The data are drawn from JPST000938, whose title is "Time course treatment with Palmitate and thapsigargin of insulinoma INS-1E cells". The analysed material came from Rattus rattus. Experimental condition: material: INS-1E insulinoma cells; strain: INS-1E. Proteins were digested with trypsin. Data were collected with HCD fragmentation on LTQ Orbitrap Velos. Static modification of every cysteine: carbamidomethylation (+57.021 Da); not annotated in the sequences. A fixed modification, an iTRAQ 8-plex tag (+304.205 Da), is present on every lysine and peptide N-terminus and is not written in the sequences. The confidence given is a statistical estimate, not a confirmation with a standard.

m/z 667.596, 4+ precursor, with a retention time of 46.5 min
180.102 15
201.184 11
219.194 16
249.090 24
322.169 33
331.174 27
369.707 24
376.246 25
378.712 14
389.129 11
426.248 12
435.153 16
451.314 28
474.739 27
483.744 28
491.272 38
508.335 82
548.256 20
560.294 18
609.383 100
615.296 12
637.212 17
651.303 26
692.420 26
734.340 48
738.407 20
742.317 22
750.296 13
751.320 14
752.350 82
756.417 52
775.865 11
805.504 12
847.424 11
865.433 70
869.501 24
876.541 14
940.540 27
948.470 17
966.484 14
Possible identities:
#1 ADCTITM(+15.99)ADSDLLALM(+15.99)TGK [almost certain, 99%]
Mods: oxidation on M7 and oxidation on M16
Molecular formula: C97[13C]14H191N27[15N]2O39S3
Calculated mass: 2666.3427 Da
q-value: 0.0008
Neutral mass: 2666.355 Da
Order taken from the database: M7-L13
Peak labels:
180.102 15 ?
201.184 11 ?
219.194 16 ?
249.090 24 internal TM(+15.99)
322.169 33 ?
331.174 27 ?
369.707 24 y4-H2O++
376.246 25 b1
378.712 14 y4++
389.129 11 internal ADSD
426.248 12 y5-H2O++
435.153 16 internal TM(+15.99)AD
451.314 28 y1
474.739 27 ?
483.744 28 ?
491.272 38 b2
508.335 82 y2
548.256 20 ?
560.294 18 ?
609.383 100 y3
615.296 12 ?
637.212 17 ?
651.303 26 b3
692.420 26 y4-CH4SO
734.340 48 b4-H2O
738.407 20 y4-H2O
742.317 22 ?
750.296 13 ?
751.320 14 ?
752.350 82 b4
756.417 52 y4
775.865 11 ?
805.504 12 y5-CH4SO
847.424 11 b5-H2O
865.433 70 b5
869.501 24 y5
876.541 14 y6-CH4SO
940.540 27 y6
948.470 17 b6-H2O
966.484 14 b6